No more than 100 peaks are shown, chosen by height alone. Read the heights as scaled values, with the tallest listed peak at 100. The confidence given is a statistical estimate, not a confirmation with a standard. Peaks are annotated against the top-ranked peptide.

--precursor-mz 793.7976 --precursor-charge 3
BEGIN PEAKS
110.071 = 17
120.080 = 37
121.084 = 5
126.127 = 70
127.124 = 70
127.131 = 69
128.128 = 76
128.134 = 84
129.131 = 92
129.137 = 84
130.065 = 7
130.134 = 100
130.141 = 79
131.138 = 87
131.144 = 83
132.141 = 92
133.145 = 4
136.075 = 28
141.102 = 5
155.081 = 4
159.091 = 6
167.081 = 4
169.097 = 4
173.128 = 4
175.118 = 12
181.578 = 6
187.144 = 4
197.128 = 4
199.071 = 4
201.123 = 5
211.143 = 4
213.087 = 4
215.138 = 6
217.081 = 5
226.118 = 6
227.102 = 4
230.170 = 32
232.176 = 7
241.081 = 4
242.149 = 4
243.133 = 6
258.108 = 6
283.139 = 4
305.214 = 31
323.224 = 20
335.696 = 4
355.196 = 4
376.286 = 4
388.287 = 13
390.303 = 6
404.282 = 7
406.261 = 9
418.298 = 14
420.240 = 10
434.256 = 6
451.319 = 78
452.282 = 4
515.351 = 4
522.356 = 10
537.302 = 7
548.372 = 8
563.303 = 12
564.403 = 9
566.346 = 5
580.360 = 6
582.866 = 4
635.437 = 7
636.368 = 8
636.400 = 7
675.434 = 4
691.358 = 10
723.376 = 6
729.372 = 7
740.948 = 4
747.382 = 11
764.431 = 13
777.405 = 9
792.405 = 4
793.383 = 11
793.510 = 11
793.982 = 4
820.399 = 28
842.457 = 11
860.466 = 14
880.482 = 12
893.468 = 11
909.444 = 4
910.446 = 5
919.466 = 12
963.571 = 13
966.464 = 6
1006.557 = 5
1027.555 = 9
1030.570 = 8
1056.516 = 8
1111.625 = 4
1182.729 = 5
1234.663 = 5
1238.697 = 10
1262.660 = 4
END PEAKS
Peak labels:
ion	m/z
y_1	451.32
y_2	566.35
b_1	406.26
b_2	537.30
b_3	636.37
b_4	764.43
b_5	893.47
b_6	1006.56
b_8	1234.66
Imm-F	120.08
cleaved tag	305.21
reporter	126.13
reporter	127.12
reporter	127.13
reporter	128.13
reporter	128.13
reporter	129.13
reporter	129.14
reporter	130.13
reporter	130.14
reporter	131.14
reporter	131.14
reporter	132.14
reporter	133.15
Imm-F M+1	121.08
Call: [+304.2071]-TMVQELLDFK[+304.2071]DK[+304.2071]
Confidence in the match: 99%
Modified residues: a TMTpro tag on the N-terminus, a TMTpro tag on K10 and a TMTpro tag on K12
Elemental formula: C89[13C]21H182N18[15N]6O30S
Calculated mass: 2378.3701 Da
Precursor mass error: +0.4 ppm
Matched intensity: 67%
Bonds covered: 9 of 11
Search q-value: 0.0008
Species: Mus musculus
Order not fixed by the main ion series: L7-D8, F9-K10
Likely also present: [+304.2071]-FLNSGGFIGFAPTIHQIVR [z=3] - y_1 175.12, b_6 880.48, y_8 963.57, b_7 1027.56, y_11 1238.70

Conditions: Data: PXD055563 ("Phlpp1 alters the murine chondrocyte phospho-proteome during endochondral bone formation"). The material is from Mus musculus. The sample: material: chondrocytes; extract: total protein (unenriched); fraction: 02. enzyme=trypsin. What were the spectra measured on? Orbitrap Fusion Lumos.